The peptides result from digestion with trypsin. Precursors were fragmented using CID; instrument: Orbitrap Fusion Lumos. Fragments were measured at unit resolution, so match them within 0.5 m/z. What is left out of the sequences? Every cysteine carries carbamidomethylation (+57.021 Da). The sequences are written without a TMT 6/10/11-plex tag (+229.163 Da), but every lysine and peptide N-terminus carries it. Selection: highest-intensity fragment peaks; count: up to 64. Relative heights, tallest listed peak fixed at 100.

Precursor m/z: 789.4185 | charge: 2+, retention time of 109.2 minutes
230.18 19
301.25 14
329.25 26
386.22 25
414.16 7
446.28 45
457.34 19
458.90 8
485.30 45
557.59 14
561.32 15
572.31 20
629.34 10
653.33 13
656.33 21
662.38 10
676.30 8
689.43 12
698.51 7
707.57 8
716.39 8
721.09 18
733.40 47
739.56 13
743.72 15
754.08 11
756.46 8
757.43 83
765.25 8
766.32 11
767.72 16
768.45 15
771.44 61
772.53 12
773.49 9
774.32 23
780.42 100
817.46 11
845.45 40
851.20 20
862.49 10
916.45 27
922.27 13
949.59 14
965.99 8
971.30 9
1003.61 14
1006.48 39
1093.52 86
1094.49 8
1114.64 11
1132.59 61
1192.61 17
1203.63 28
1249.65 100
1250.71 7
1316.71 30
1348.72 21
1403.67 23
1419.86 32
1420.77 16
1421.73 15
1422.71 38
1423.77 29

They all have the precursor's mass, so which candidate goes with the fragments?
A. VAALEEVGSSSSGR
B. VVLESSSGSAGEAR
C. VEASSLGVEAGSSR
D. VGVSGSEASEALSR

Option D: VGVSGSEASEALSR. How many b and y ions match? 3 for A, 5 for B, 4 for C and 22 for D.

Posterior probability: 99%
Interpreted peaks: 446.28 is y4; 662.38 is y6; 733.40 is y7; 862.49 is y8; 949.59 is y9; 1006.48 is y10; 1093.52 is y11; 1192.61 is y12; 1249.65 is y13; 329.25 is b1; 386.22 is b2; 485.30 is b3; 572.31 is b4; 629.34 is b5; 845.45 is b7; 916.45 is b8; 1003.61 is b9; 1132.59 is b10; 1203.63 is b11; 1316.71 is b12; 1403.67 is b13; 698.51 is b6-H2O; 1114.64 is b10-H2O; 301.25 is a1; 457.34 is a3; 817.46 is a7; 780.42 is precursor-H2O++; 1094.49 is y11 isotope; 1250.71 is y13 isotope